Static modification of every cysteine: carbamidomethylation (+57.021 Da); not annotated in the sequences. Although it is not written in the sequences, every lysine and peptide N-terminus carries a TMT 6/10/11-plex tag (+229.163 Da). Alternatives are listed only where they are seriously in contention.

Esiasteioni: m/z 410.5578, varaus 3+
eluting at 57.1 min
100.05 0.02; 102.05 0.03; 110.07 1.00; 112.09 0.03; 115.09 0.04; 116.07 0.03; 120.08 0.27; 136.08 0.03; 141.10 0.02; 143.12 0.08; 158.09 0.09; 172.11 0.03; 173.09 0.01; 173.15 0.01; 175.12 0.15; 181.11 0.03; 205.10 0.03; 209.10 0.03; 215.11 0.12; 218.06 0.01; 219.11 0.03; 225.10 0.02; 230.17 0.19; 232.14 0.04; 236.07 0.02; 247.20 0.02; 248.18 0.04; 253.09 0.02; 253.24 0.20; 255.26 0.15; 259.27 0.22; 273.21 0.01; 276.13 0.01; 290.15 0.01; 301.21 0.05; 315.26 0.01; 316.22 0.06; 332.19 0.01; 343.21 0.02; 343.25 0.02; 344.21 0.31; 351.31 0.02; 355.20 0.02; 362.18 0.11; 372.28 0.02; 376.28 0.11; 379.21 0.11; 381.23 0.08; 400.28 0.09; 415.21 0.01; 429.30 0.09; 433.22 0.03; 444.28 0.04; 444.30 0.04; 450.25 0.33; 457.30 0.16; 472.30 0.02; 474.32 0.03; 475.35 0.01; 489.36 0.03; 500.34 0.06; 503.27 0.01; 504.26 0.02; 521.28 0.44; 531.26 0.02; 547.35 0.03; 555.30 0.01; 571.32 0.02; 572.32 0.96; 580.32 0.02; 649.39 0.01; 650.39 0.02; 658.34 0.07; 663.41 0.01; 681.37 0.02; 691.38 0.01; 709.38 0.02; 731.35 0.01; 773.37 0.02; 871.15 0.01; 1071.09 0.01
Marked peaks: 175.12 y1, 232.14 y2, 379.21 y3, 450.25 y4, 521.28 y5, 658.34 y6, 773.37 y7, 344.21 b1, 457.30 b2, 572.32 b3, 709.38 b4, 355.20 b4²⁺, 158.09 y1-NH3, 215.11 y2-NH3, 362.18 y3-NH3, 433.22 y4-NH3, 504.26 y5-NH3, 555.30 b3-NH3, 691.38 b4-H2O, 316.22 a1, 429.30 a2, 181.11 internal HA-CO, 205.10 internal FG, 209.10 internal HA, 219.11 internal AF, 225.10 internal DH-CO, 253.09 internal DH, 276.13 internal AFG, 290.15 internal AAF, 110.07 imm. H, 112.09 imm. R-NH3, 120.08 imm. F, 230.17 intact tag
ID: NIDHAAFGR
Est. probability: 0.99
Modifications: only the fixed ones
Formula: C51[13C]4H85N16[15N]O15
Error: +0.0 ppm
Matched intensity: 73%
Bonds covered: 8 of 8
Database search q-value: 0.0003
Measured neutral mass: 1228.652 Da
Residues whose order the peaks leave open: none

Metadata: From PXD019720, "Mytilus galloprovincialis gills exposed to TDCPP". The sample was obtained from Mytilus galloprovincialis. Recorded for this sample: run type: fraction series; material: gills; mixed conditions: control, solvent control (acetone) and TDCPP 10 µg/L at 7 and 28 days; extract: high pH reversed-phase peptide fraction; fraction: fraction 4. Digestion protease: trypsin. The mass spectrometer used for acquisition was LTQ Orbitrap Elite.